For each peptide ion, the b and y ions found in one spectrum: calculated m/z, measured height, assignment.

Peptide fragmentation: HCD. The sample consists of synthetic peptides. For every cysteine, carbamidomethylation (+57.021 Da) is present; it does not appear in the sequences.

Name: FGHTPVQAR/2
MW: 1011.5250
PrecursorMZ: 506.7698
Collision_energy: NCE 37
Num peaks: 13
175.119 10 y_1
205.097 1 b_2
246.156 3 y_2
285.672 1 y_5++
342.156 22 b_3
374.215 3 y_3
404.725 2 y_7++
443.204 5 b_4
473.283 4 y_4
570.336 100 y_5
671.383 34 y_6
808.442 2 y_7
865.464 2 y_8

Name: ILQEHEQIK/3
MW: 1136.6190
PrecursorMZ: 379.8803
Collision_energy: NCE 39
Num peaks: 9
147.113 100 y_1
227.175 4 b_2
260.197 42 y_2
327.682 23 y_5++
388.255 22 y_3
517.298 41 y_4
654.357 37 y_5
783.400 15 y_6
911.458 1 y_7

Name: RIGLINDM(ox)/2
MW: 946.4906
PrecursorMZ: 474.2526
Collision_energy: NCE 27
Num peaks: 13
166.053 63 y_1
270.192 9 b_2
277.195 2 b_5++
281.080 58 y_2
327.214 6 b_3
334.216 1 b_6++
391.730 8 b_7++
395.123 25 y_3
440.298 67 b_4
508.207 8 y_4
553.382 100 b_5
667.425 81 b_6
782.452 79 b_7

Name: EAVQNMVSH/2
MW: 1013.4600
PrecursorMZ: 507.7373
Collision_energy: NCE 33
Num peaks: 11
156.077 100 y_1
201.087 49 b_2
243.109 99 y_2
300.155 5 b_3
342.177 36 y_3
358.163 9 y_6++
407.697 3 y_7++
473.218 33 y_4
587.261 58 y_5
715.319 31 y_6
814.388 15 y_7

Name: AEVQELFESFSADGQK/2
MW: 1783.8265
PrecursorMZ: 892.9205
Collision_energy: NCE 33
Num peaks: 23
147.113 11 y_1
201.087 100 b_2
275.171 4 y_2
300.155 29 b_3
332.193 59 y_3
428.214 14 b_4
447.220 31 y_4
518.257 26 y_5
557.257 26 b_5
558.254 7 y_10++
605.289 46 y_6
670.341 8 b_6
743.346 2 y_13++
752.357 27 y_7
817.409 3 b_7
839.389 55 y_8
946.452 1 b_8
968.432 50 y_9
1115.500 68 y_10
1228.584 35 y_11
1357.627 25 y_12
1485.686 6 y_13
1584.754 1 y_14

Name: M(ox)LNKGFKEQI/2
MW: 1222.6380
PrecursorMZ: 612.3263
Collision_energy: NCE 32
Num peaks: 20
132.102 17 y_1
260.160 37 y_2
261.127 81 b_2
375.170 38 b_3
389.203 14 y_3
418.228 14 b_7++
482.267 38 y_8++
482.750 38 b_8++
503.265 11 b_4
517.298 34 y_4
546.779 61 b_9++
560.286 13 b_5
664.366 26 y_5
707.354 67 b_6
721.388 100 y_6
835.449 39 b_7
849.483 55 y_7
963.526 87 y_8
964.492 54 b_8
1076.610 10 y_9

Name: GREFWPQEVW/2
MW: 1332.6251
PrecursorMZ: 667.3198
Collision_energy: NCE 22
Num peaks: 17
205.097 58 y_1
214.130 1 b_2
304.166 29 y_2
387.190 1 b_6++
433.208 5 y_3
451.219 9 b_7++
490.241 10 b_4
515.741 92 b_8++
561.267 2 y_4
565.275 85 b_9++
658.320 74 y_5
676.320 100 b_5
773.373 3 b_6
844.399 6 y_6
901.432 19 b_7
1030.474 65 b_8
1129.542 83 b_9